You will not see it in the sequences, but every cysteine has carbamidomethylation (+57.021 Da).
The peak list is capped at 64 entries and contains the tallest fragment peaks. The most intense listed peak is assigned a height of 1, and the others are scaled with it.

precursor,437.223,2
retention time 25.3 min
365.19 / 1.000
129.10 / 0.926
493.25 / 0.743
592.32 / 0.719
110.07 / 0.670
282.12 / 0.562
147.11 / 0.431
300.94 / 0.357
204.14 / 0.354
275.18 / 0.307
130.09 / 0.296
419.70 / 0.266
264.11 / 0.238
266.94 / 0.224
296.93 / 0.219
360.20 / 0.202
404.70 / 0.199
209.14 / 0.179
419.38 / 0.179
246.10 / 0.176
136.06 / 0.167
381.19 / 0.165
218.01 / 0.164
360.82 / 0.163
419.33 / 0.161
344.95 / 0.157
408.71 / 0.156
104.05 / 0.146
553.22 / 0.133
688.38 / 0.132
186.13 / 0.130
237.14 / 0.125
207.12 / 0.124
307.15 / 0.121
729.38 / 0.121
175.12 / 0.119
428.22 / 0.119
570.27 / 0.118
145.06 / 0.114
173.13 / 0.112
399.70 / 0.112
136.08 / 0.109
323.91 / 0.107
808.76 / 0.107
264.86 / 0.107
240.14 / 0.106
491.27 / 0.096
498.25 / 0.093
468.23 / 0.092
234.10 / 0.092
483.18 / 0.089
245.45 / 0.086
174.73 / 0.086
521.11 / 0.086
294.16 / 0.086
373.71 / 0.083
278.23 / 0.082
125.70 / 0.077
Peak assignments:
mz,ion
104.05,imm(M)
110.07,imm(H)
129.10,y1-H2O
130.09,y1-NH3
145.06,b2
147.11,y1
186.13,y2-H2O
204.14,y2
209.14,int(HV-CO)
237.14,int(HV)
264.11,b3-H2O
275.18,y3
282.12,b3
365.19,y7²⁺
381.19,b4
399.70,y8-H2O²⁺
408.71,y8²⁺
428.22,precursor-H2O²⁺
468.23,b5
493.25,y5
592.32,y6
729.38,y7
Best match: GSHVSMAGK
Certainty: 99%
Mods: none | Molecular formula: C35H60N12O12S | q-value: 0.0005 | Organism: Brochothrix thermosphacta | Observed mass: 872.431 Da | Cleavage: one end was not made by the enzyme

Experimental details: Experimental condition: material: bacterial cells; medium: meat simulation medium; time: exponential growth phase. Protease for the digest: trypsin. The mass spectrometer used was Q Exactive HF-X, with HCD as the fragmentation method.